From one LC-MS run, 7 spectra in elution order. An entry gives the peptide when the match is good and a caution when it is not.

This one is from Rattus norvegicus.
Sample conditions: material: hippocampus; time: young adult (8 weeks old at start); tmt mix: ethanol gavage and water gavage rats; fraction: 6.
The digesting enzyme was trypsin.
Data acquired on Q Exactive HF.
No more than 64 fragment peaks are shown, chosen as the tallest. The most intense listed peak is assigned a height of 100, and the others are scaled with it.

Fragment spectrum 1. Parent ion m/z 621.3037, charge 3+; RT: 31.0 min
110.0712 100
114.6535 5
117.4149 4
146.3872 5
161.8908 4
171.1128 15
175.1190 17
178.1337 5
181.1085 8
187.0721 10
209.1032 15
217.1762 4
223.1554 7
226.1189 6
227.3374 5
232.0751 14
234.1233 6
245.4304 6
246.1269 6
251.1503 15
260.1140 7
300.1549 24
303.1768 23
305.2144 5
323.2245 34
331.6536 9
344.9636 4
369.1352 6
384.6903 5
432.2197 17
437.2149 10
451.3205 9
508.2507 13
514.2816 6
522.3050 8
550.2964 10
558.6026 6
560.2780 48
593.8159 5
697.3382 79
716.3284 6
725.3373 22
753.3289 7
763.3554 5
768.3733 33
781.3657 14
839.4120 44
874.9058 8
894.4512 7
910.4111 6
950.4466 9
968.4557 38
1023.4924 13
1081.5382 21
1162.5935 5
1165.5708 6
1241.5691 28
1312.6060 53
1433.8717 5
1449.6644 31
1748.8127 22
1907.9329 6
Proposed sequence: IGELHAC[Carbamidomethyl]IEAAHQEQR [99%]
Annotated peaks: 110.0712 is immonium H, 697.3382 is y5, 1312.6060 is y11, 560.2780 is y4, 839.4120 is y7, 968.4557 is y8, 768.3733 is y6, 1449.6644 is y12, 1241.5691 is y10, 300.1549 is b3, 303.1768 is y2, 725.3373 is y12^2, 1748.8127 is y15, 1081.5382 is y9, 175.1190 is y1, 432.2197 is y3, 171.1128 is b2, 209.1032 is internal-HA, 251.1503 is internal-LH, 781.3657 is b7, 232.0751 is internal-AC[Carbamidomethyl], 1023.4924 is b9, 187.0721 is internal-GE, 550.2964 is b5, 437.2149 is internal-GELH, 950.4466 is y8-18, 522.3050 is a5, 181.1085 is internal-HA-28, 874.9058 is y15^2, 223.1554 is internal-LH-28, 894.4512 is b8, 1165.5708 is b11, 369.1352 is internal-HAC[Carbamidomethyl], 716.3284 is y12-18^2, 384.6903 is y6^2, 763.3554 is b7-18

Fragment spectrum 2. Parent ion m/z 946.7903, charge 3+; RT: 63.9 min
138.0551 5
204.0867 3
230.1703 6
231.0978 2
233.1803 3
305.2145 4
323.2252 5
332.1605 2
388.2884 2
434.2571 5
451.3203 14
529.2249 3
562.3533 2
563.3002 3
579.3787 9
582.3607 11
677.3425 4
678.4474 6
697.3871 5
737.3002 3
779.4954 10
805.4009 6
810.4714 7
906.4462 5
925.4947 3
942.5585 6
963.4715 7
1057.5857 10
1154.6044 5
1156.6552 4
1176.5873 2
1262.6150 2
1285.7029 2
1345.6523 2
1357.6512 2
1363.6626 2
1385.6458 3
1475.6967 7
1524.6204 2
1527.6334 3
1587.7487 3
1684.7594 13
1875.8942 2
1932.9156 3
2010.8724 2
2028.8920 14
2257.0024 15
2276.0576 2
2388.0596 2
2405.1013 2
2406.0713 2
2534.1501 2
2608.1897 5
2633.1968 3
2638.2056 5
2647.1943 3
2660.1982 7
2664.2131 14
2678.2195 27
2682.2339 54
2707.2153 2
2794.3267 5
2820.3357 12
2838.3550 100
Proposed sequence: [TMTpro]-EENQTGPTTTPSDTQDLDMK[TMTpro] plus a sodium ion in place of a proton (+21.982 Da), site not determined [90%]
Annotated peaks: 2838.3550 is precursor, 2257.0024 is b18, 2028.8920 is b16, 451.3203 is y1, 1684.7594 is b13, 582.3607 is y2, 1475.6967 is y10, 810.4714 is y4, 963.4715 is b6, 805.4009 is b4, 1154.6044 is y7, 906.4462 is b5, 697.3871 is y3, 434.2571 is b1, 305.2145 is tag ion, 677.3425 is b3, 1932.9156 is y15, 563.3002 is b2, 925.4947 is y5, 2405.1013 is y19, 1345.6523 is b10-18, 1262.6150 is b9, 2276.0576 is y18, 2388.0596 is b19, 1363.6626 is b10, 2010.8724 is b16-18, 1875.8942 is y14

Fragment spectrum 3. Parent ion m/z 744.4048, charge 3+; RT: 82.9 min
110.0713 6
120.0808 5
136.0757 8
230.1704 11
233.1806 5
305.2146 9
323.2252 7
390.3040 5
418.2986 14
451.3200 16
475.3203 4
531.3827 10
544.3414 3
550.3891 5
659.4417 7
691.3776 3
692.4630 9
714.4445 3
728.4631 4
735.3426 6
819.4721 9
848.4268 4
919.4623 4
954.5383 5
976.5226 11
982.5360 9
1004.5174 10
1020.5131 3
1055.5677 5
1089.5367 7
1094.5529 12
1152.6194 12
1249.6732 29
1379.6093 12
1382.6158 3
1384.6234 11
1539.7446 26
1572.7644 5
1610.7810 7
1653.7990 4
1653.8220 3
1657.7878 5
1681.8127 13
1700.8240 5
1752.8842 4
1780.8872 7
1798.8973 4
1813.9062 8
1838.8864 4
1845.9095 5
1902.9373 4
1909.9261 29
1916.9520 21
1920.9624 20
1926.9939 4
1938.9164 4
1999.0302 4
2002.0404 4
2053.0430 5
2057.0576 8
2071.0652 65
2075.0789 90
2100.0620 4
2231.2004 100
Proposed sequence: [TMTpro]-LLQC[Carbamidomethyl]YPPPEDAAVK[TMTpro] plus a sodium ion in place of a proton (+21.982 Da), site not determined [90%]
Annotated peaks: 2231.2004 is precursor, 1249.6732 is y9, 1539.7446 is b10, 451.3200 is y1, 418.2986 is b1, 1681.8127 is b12, 1152.6194 is y8, 531.3827 is b2, 305.2146 is tag ion, 819.4721 is b4, 692.4630 is y4, 982.5360 is b5, 136.0757 is immonium Y, 1813.9062 is y13, 1780.8872 is b13, 659.4417 is b3, 1610.7810 is b11, 1055.5677 is y7, 390.3040 is a1, 550.3891 is y2, 954.5383 is a5, 1572.7644 is y11, 1700.8240 is y12, 1752.8842 is a13, 1653.8220 is a12

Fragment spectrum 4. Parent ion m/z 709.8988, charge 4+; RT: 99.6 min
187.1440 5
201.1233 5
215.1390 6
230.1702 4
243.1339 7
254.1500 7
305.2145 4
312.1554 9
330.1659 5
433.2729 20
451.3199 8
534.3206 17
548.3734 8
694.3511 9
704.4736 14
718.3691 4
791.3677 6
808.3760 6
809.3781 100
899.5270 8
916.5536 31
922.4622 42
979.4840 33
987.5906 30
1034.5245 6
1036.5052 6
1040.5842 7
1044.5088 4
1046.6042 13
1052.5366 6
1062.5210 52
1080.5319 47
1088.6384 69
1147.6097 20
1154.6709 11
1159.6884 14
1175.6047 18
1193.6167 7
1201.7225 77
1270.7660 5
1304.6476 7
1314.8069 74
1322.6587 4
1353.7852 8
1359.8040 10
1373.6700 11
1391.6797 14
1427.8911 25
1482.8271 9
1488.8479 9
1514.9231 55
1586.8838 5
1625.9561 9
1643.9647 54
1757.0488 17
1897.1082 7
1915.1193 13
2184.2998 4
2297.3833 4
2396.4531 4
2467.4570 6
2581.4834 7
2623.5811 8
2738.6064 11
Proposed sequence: [TMTpro]-QTC[Carbamidomethyl]DLGTLESLLLTAPDRPK[TMTpro] [99%]
Annotated peaks: 809.3781 is b4, 1201.7225 is y8, 1314.8069 is y9, 1088.6384 is y7, 1514.9231 is y11, 1643.9647 is y12, 1062.5210 is b7-18, 1080.5319 is b7, 922.4622 is b5, 979.4840 is b6, 916.5536 is y5, 987.5906 is y6, 1427.8911 is y10, 433.2729 is b1, 1175.6047 is b8-18, 1757.0488 is y13, 534.3206 is b2, 704.4736 is y3, 1391.6797 is b10-18, 1915.1193 is y15, 694.3511 is b3, 1625.9561 is y12-18, 312.1554 is internal-LES-18, 899.5270 is y5-17, 548.3734 is y2, 451.3199 is y1, 1304.6476 is b9-18, 1193.6167 is b8, 1897.1082 is y15-18, 243.1339 is internal-LE, 791.3677 is b4-18, 215.1390 is internal-TL, 1052.5366 is a7, 187.1440 is internal-TL-28, 330.1659 is internal-LES, 201.1233 is internal-SL, 1322.6587 is b9, 305.2145 is tag ion

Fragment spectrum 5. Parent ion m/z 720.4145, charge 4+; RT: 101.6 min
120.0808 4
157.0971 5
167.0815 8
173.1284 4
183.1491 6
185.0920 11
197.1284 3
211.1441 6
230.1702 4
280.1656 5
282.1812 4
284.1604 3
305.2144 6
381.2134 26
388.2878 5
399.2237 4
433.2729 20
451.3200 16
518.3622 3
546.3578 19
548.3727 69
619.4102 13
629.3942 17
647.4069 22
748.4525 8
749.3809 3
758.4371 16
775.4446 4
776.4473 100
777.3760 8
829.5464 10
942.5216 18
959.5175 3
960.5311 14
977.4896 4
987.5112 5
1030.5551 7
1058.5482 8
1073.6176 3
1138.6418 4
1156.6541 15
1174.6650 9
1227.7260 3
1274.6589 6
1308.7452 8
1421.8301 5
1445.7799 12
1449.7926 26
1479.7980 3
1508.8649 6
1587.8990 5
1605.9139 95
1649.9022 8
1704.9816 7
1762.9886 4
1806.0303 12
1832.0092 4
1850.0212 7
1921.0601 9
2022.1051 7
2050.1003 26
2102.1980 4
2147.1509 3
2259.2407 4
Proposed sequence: unidentified

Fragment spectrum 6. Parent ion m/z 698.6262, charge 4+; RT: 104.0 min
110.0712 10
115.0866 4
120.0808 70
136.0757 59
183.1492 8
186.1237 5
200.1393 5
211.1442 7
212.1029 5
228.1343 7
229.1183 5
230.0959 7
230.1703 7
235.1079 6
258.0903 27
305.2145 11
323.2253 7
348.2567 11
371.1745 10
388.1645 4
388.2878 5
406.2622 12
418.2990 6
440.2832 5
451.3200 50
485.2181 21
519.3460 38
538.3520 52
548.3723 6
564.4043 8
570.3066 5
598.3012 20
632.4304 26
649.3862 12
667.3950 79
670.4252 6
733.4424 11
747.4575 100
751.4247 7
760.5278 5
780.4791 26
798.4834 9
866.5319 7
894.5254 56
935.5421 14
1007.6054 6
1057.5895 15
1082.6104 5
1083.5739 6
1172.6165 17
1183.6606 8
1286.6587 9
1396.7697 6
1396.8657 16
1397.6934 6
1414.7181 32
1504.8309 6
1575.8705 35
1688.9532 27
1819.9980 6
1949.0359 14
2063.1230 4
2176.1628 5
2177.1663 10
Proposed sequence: [TMTpro]-TLIDFYDNQPC[Carbamidomethyl]INLIESK[TMTpro] [99%]
Annotated peaks: 747.4575 is b4, 667.3950 is y3, 120.0808 is immonium F, 136.0757 is immonium Y, 894.5254 is b5, 538.3520 is y2, 451.3200 is y1, 519.3460 is b2, 1414.7181 is b9, 258.0903 is internal-PC[Carbamidomethyl], 780.4791 is y4, 632.4304 is b3, 485.2181 is internal-PC[Carbamidomethyl]IN, 598.3012 is internal-PC[Carbamidomethyl]INL, 1172.6165 is b7, 1057.5895 is b6, 406.2622 is b1, 649.3862 is y3-18, 305.2145 is tag ion, 371.1745 is internal-PC[Carbamidomethyl]I, 1286.6587 is b8, 866.5319 is a5, 228.1343 is internal-IN, 230.0959 is internal-PC[Carbamidomethyl]-28, 1007.6054 is y6, 1397.6934 is b9-17, 229.1183 is internal-ID, 200.1393 is internal-IN-28, 388.1645 is internal-C[Carbamidomethyl]IN

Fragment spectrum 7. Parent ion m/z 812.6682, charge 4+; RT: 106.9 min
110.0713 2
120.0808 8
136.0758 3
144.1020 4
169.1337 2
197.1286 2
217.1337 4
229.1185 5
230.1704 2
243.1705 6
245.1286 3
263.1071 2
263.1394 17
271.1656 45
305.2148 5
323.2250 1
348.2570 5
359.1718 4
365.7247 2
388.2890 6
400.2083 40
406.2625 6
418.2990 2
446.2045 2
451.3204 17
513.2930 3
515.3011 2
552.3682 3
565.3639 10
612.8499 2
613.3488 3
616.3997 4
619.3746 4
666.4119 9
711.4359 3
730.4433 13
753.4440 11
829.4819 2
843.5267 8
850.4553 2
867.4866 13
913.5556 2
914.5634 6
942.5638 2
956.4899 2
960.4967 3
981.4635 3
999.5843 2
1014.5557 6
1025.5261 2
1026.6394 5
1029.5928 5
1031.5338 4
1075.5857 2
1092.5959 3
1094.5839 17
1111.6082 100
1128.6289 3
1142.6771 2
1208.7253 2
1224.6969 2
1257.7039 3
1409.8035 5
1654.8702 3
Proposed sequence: [TMTpro]-TPLNLADLDMFSSVDC[Carbamidomethyl]SGEK[TMTpro]PVPF [90%]
Annotated peaks: 263.1394 is y2, 730.4433 is b4, 843.5267 is b5, 120.0808 is immonium F, 406.2625 is b1, 914.5634 is b6, 305.2148 is tag ion, 1029.5928 is b7, 616.3997 is b3, 245.1286 is y2-18, 1257.7039 is b9, 1142.6771 is b8